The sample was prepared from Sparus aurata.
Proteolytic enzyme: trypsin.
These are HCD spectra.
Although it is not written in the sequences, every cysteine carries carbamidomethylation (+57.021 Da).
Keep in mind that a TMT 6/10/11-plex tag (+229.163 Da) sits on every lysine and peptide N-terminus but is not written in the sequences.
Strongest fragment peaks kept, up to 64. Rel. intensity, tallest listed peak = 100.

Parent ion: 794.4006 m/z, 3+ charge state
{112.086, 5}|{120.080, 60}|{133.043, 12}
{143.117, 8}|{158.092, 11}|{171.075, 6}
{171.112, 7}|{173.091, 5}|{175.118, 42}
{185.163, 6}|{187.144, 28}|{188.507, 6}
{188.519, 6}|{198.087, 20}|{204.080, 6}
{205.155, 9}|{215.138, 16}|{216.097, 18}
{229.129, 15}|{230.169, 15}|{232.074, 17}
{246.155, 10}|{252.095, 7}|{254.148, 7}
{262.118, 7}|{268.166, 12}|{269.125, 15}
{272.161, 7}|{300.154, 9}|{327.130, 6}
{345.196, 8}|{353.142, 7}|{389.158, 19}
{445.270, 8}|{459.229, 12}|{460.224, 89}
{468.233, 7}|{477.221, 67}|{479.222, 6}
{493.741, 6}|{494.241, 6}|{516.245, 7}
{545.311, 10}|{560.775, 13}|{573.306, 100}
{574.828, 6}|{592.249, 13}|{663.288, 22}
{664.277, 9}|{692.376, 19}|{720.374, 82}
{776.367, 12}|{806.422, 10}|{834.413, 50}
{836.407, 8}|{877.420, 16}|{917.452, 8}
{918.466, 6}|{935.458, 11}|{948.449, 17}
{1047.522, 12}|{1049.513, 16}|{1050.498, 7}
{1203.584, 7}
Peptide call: DDLFNTNATIVATLADACAR
Reliability: secure
Could also be: none
Theoretical neutral mass: 2380.1896 Da; Matched intensity: 84%; Bond coverage: 16 of 19; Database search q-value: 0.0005; Protein: Malate dehydrogenase (MDH2, A0A671X6Z0); Position in protein: 110-129; Organism: Sparus aurata; Observed mass: 2380.180 Da; Residues whose order the peaks leave open: A8-I10, A17-C18
Fragment ions:
ion	m/z
y1+	175.12
y2+	246.16
y4+	477.22
y5+	592.25
y6+	663.29
y7+	776.37
y8+	877.42
y9+	948.45
y10+	1047.52
b1+	345.20
b2+	460.22
b3+	573.31
b4+	720.37
b5+	834.41
b6+	935.46
b7+	1049.51
y1-NH3+	158.09
y2-NH3+	229.13
y3-NH3+	389.16
b6-H2O+	917.45
b9-H2O+	1203.58
a3+	545.31
a4+	692.38
a5+	806.42
internal VA-CO	143.12
internal VA	171.11
internal AT	173.09
internal TI-CO	187.14
internal NT-H2O	198.09
internal AC-CO	204.08
internal TI	215.14
internal NT	216.10
internal AC	232.07
internal VAT-H2O	254.15
internal FN	262.12
internal VAT	272.16
internal LAD	300.15
imm R-NH3	112.09
imm F	120.08
imm C(cam)	133.04
whole tag	230.17
b6-H2O+ isotope	918.47